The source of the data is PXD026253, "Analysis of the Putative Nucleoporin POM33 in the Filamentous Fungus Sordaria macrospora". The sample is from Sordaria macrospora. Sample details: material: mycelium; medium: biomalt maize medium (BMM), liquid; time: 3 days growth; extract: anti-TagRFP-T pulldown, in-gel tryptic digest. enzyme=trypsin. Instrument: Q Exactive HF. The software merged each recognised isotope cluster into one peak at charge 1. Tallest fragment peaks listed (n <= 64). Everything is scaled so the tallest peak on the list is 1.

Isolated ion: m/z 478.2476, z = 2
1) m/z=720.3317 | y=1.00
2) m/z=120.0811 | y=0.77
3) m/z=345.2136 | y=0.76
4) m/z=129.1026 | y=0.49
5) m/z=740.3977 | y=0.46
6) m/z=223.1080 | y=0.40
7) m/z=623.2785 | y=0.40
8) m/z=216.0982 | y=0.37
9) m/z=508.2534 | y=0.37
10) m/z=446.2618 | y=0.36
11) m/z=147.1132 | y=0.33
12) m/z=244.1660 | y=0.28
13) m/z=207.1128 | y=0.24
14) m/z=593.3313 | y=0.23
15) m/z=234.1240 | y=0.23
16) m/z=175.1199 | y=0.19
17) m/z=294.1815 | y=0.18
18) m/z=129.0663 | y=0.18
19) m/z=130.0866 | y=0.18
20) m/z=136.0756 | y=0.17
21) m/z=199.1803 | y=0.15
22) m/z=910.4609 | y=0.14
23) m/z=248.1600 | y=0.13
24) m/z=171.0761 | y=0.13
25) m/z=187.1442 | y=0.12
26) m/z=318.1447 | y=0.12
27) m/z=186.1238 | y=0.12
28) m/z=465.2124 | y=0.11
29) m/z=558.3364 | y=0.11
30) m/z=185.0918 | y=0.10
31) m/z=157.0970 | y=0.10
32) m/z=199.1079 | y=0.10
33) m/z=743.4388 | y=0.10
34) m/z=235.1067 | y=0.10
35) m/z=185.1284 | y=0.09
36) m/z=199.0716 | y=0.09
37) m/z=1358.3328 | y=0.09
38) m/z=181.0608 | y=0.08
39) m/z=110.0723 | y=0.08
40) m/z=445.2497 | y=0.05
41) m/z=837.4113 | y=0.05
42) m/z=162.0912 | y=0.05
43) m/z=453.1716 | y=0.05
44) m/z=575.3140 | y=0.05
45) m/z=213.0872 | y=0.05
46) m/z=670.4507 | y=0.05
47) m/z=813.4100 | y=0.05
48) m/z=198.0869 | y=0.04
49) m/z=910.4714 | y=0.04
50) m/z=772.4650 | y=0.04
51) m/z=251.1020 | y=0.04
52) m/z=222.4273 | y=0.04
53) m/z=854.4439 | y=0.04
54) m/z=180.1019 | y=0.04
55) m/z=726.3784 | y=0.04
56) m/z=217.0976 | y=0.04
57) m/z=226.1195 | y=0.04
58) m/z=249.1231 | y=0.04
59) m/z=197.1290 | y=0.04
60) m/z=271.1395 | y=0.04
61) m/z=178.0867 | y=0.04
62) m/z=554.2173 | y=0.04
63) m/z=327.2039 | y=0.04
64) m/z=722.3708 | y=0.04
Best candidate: TNFFTPTK
P(correct): 0.99
Alternative assignments: -
Modifications: none
Molecular formula: C45H66N10O13
Error: -0.5 ppm
Bond coverage: 7 of 7
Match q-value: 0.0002
Protein's organism: Sordaria macrospora
Observed mass: 954.481 Da
Matched peaks: {"147.1132": "y(1)", "248.1600": "y(2)", "345.2136": "y(3)", "446.2618": "y(4)", "593.3313": "y(5)", "740.3977": "y(6)", "854.4439": "y(7)", "216.0982": "b(2)", "129.1026": "y(1)-H2O", "130.0866": "y(1)-NH3", "327.2039": "y(3)-H2O", "575.3140": "y(5)-H2O", "837.4113": "y(7)-NH3", "198.0869": "b(2)-H2O", "199.0716": "b(2)-NH3", "120.0811": "imm. F"}